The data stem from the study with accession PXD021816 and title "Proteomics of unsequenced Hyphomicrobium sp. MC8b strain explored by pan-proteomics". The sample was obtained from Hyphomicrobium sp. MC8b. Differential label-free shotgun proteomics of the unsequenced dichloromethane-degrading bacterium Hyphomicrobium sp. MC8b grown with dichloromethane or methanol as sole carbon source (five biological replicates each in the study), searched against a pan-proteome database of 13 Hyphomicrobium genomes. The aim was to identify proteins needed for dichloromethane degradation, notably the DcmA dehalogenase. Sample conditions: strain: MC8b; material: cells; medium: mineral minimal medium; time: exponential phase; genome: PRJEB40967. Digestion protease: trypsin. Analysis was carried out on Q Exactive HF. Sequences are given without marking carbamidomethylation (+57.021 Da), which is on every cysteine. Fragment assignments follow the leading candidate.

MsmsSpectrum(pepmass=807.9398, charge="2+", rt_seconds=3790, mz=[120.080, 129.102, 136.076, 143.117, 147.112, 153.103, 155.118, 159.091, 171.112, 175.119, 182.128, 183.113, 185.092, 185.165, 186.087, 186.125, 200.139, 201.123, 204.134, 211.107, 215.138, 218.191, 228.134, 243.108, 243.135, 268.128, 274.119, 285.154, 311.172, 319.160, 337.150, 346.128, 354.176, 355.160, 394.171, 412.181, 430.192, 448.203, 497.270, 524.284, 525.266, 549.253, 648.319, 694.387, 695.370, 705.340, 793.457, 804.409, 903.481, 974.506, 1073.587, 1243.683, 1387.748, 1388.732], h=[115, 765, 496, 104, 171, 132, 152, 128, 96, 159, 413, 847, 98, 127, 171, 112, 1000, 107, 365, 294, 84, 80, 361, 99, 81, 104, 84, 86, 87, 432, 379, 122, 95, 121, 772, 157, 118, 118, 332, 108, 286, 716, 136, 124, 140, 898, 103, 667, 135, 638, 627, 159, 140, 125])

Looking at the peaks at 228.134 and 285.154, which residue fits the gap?
The spacing comes out at 57.020. That corresponds to glycine (G), residue mass 57.021.

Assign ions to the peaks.
147.112 y1+, 204.134 y2+, 319.160 y3+, 448.203 y4+, 549.253 y5+, 648.319 y6+, 705.340 y7+, 804.409 y8+, 903.481 y9+, 974.506 y10+, 1073.587 y11+, 1243.683 y13+, 1387.748 y15+, 694.387 y15++, 228.134 b2+, 285.154 b3+, 129.102 y1-H2O+, 186.125 y2-H2O+, 430.192 y4-H2O+, 211.107 b2-NH3+, 268.128 b3-NH3+, 354.176 b4-H2O+, 355.160 b4-NH3+, 412.181 b5-NH3+, 524.284 b6-H2O+, 525.266 b6-NH3+, 695.370 b8-NH3+, 793.457 b9-H2O+, 200.139 a2+, 143.117 internal GI-CO, 171.112 internal GI, 183.113 internal VT-H2O, 201.123 internal VT

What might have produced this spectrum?
#1 QVGSGIVAVVGVTEDGK	0.99

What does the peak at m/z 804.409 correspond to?
The ion y8+ gives the peak at m/z 804.409; it corresponds to the last 8 residues (VGVTEDGK), charge 1+.

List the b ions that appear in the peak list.
b2 and b3.

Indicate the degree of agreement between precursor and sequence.
The mass error is +1.6 ppm, as the calculated m/z is 807.9385.

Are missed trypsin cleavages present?
Missed cleavages: none.